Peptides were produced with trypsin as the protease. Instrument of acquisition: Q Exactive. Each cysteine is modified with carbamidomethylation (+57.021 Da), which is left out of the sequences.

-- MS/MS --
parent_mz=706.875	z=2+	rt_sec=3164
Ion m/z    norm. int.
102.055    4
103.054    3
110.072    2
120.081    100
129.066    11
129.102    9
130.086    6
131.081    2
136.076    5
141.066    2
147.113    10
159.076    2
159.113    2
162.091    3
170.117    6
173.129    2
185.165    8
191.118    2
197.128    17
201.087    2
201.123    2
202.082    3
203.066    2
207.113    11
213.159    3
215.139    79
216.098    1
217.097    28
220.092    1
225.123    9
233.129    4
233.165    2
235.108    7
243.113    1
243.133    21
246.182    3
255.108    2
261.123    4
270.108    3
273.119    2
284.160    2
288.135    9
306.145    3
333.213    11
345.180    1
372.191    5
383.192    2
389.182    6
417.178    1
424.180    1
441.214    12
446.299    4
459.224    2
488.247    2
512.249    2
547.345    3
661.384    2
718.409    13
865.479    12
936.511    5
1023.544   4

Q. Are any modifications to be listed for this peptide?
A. None to report.

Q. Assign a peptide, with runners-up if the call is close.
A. EIFSAFGNTLSVK, firm, 99%

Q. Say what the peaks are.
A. Imm-F (120.08) | a_2+ (215.14) | int(FS-H2O) (217.10) | b_2+ (243.13) | y_7+ (718.41) | y_8+ (865.48) | int(FS-CO) (207.11) | y_3+ (333.21) | y_1+ (147.11) | int(FSA-H2O) (288.14) | y_1-H2O+ (129.10) | b_2-H2O+ (225.12) | int(FS) (235.11) | y_1-NH3+ (130.09) | y_9+ (936.51) | b_3-H2O+ (372.19) | y_10+ (1023.54) | a_1+ (102.06) | y_4+ (446.30) | y_2+ (246.18) | int(FSA) (306.15) | y_5+ (547.35) | int(SA-CO) (131.08) | b_4-H2O+ (459.22) | int(SA-H2O) (141.07) | int(GNT-H2O) (255.11) | int(LS-CO) (173.13) | int(SA) (159.08) | y_6+ (661.38) | int(GNT) (273.12) | int(LS) (201.12) | int(NT) (216.10)

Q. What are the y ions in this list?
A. y1, y2, y3, y4, y5, y6, y7, y8, y9 and y10.

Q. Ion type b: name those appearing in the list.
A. b2.

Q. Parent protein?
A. Embryonic polyadenylate-binding protein A (epabp-a, Q98SP8), residues 209 to 221 (other genes whose proteins hold it: 4).

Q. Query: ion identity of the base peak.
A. The signal at m/z 120.081 corresponds to Imm-F, namely the immonium ion of phenylalanine.